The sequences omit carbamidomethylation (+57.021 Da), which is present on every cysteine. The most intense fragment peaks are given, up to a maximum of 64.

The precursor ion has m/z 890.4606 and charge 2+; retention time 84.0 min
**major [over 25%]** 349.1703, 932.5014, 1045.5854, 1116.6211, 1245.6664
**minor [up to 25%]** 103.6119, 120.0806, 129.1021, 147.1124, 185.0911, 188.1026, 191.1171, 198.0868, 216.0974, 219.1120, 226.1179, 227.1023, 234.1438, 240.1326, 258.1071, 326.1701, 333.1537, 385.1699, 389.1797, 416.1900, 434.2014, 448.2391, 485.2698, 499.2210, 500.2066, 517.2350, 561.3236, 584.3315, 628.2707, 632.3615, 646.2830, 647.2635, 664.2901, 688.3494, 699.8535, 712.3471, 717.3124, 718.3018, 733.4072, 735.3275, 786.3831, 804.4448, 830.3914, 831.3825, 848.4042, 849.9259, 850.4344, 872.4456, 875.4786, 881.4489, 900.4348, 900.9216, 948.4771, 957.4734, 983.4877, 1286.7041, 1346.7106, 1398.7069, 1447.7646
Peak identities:
147.1124,y1 +K
234.1438,y2 +S
349.1703,y3 +D
448.2391,y4 +V
561.3236,y5 +L
632.3615,y6 +A
733.4072,y7 +T
804.4448,y8 +A
875.4786,y9 +A
932.5014,y10 +G
1045.5854,y11 +L
1116.6211,y12 +A
1245.6664,y13 +E
1346.7106,y14 +T
1447.7646,y15 +T
219.1120,b2 +FA
333.1537,b3 +N
434.2014,b4 +T
664.2901,b6 +TE
735.3275,b7 +A
848.4042,b8 +L
129.1021,y1-H2O
416.1900,b4-H2O
517.2350,b5-H2O
646.2830,b6-H2O
647.2635,b6-NH3
717.3124,b7-H2O
718.3018,b7-NH3
831.3825,b8-NH3
191.1171,a2
881.4489,precursor-H2O(2+)
188.1026,internal-NT-CO
198.0868,internal-NT-H2O
216.0974,internal-NT
120.0806,imm. F
What it could be:
1. FANTTEALGAATALVDSK - 99%
Explained intensity: 77%
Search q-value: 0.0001
From protein: Nop domain-containing protein (AXG93_3105s1200, A0A176WKQ4)
Organism: Marchantia polymorpha
Order not shown by the fragments: F1-A2

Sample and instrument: The sample originates from Marchantia polymorpha. Proteins were digested with trypsin. Mass spectrometer Q Exactive Plus, fragmentation HCD.